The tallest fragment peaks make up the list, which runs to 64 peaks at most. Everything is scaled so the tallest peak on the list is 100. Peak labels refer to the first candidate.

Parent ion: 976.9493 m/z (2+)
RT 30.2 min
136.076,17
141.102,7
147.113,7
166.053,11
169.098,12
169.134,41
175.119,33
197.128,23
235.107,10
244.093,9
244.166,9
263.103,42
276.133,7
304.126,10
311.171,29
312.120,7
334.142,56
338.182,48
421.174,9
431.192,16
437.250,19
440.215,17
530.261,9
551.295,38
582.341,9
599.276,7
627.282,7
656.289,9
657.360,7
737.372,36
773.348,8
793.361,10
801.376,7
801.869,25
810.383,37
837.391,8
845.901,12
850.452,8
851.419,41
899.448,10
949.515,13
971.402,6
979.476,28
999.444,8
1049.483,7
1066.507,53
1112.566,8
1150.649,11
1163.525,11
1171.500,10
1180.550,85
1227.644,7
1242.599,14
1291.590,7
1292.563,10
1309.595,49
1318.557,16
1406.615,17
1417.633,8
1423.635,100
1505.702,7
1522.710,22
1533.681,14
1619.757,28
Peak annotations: 175.119 [y1 +R] | 338.182 [y2 +Y] | 437.250 [y3 +V] | 551.295 [y4 +N] | 737.372 [y5 +W] | 851.419 [y6 +N] | 979.476 [y7 +Q] | 1066.507 [y8 +S] | 1180.550 [y9 +N] | 1309.595 [y10 +E] | 1423.635 [y11 +N] | 1522.710 [y12 +V] | 1619.757 [y13 +P] | 810.383 [y13^2] | 845.901 [y14^2 +A] | 263.103 [b2 +FD] | 334.142 [b3 +A] | 431.192 [b4 +P] | 530.261 [b5 +V] | 773.348 [b7 +NE] | 1049.483 [y8-NH3] | 1163.525 [y9-NH3] | 1291.590 [y10-H2O] | 1292.563 [y10-NH3] | 1406.615 [y11-NH3] | 801.376 [y13-H2O^2] | 801.869 [y13-NH3^2] | 837.391 [y14-NH3^2] | 627.282 [b6-NH3] | 235.107 [a2] | 141.102 [int. AP-CO] | 169.098 [int. AP] | 169.134 [int. PV-CO] | 197.128 [int. PV] | 244.093 [int. NE] | 311.171 [int. PVN] | 440.215 [int. PVNE] | 136.076 [immonium Y]
Peptide call: FDAPVNENSQNWNVYR
Assignment confidence: 99%
Mods: none; Calculated mass: 1951.8813 Da; Precursor error: +1.4 ppm; Backbone bonds with an ion: 14 of 15; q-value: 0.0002; Measured neutral mass: 1951.884 Da

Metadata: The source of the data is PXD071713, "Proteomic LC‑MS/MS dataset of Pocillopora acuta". Species of origin: Pocillopora acuta. Sample conditions: material: whole larvae (pool of 10); time: stage 4 settler. Enzymatic digestion was performed using trypsin. Note that the data were acquired on Q Exactive HF with HCD fragmentation.